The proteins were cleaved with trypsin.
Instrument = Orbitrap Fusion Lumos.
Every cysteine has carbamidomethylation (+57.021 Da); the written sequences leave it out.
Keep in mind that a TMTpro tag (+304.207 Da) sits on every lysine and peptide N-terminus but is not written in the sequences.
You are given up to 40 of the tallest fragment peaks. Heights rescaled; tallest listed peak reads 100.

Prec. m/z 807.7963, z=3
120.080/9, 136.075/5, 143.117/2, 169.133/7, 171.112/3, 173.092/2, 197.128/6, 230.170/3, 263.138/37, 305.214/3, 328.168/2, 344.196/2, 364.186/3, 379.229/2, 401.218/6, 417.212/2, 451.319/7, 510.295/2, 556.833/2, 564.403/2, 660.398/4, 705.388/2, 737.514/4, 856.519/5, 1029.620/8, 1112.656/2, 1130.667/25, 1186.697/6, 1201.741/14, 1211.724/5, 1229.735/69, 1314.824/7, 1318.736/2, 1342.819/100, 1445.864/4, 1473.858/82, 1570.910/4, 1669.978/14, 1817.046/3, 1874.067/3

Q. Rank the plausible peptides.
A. KYETVIMPVFGIATPF (confident)

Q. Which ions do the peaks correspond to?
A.
  120.080 imm(F)
  136.075 imm(Y)
  143.117 internal-GI-CO
  169.133 internal-PV-CO
  171.112 internal-GI
  173.092 internal-AT
  197.128 internal-PV
  263.138 y2
  305.214 whole tag
  328.168 internal-MPV
  344.196 internal-VIM
  364.186 y3
  401.218 internal-PVFG
  417.212 y4-H2O
  556.833 b4-H2O++
  737.514 b1
  1029.620 b3
  1112.656 b4-H2O
  1130.667 b4
  1201.741 a5
  1211.724 b5-H2O
  1229.735 b5
  1314.824 a6
  1342.819 b6
  1445.864 a7
  1473.858 b7
  1570.910 b8
  1669.978 b9
  1817.046 b10
  1874.067 b11

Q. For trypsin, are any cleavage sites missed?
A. Missed after K1; count 1.

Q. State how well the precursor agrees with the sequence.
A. The m/z should be 807.7964 in theory, so the error is -0.2 ppm.

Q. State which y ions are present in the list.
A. y2 and y3.

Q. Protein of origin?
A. FACT complex subunit SPT16 (Supt16h, Q920B9), residues 534 to 549 (not unique: other genes encoding it, 1).